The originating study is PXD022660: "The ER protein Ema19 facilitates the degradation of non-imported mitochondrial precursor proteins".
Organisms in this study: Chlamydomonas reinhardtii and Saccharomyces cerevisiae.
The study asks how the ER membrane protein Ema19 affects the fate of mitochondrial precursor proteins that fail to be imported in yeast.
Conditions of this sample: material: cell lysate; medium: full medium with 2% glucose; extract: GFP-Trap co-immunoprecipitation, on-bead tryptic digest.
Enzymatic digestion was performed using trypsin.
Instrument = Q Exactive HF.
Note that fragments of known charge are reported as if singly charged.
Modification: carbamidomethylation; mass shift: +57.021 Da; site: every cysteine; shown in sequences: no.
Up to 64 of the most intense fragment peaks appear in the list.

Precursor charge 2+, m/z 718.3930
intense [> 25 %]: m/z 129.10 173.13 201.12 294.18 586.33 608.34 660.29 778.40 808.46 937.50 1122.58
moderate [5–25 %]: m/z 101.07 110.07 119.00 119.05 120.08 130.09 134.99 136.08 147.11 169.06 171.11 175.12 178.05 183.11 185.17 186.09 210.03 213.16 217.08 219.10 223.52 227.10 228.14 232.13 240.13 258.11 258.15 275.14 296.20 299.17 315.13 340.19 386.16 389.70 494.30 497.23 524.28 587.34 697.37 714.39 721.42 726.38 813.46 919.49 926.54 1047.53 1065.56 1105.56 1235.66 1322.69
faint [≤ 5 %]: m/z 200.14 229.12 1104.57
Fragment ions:
| m/z | ion |
|---|---|
| 147.11 | y1 +K |
| 294.18 | y2 +F |
| 494.30 | y4 +SI |
| 608.34 | y5 +N |
| 721.42 | y6 +I |
| 808.46 | y7 +S |
| 937.50 | y8 +E |
| 1065.56 | y9 +Q |
| 1122.58 | y10 +G |
| 1235.66 | y11 +I |
| 1322.69 | y12 +S |
| 201.12 | b2 +LS |
| 129.10 | y1-H2O |
| 130.09 | y1-NH3 |
| 919.49 | y8-H2O |
| 524.28 | y9-H2O++ |
| 1104.57 | y10-H2O |
| 1105.56 | y10-NH3 |
| 183.11 | b2-H2O |
| 296.20 | b3-H2O |
| 173.13 | a2 |
| 171.11 | int. IG |
| 186.09 | int. GQ |
| 200.14 | int. IN-CO |
| 217.08 | int. ES |
| 228.14 | int. IN |
| 240.13 | int. SIG-H2O |
| 258.11 | int. QE |
| 258.15 | int. SIG |
| 299.17 | int. IGQ |
| 315.13 | int. GQE |
| 101.07 | immonium Q |
| 120.08 | immonium F |
Candidates, best first: {"LSIGQESINSIFK": "99%"}
Chemical formula: C64H106N16O21
Theoretical neutral mass: 1434.7718 Da
Bonds covered: 11 of 12
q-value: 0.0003
Taxon: Saccharomyces cerevisiae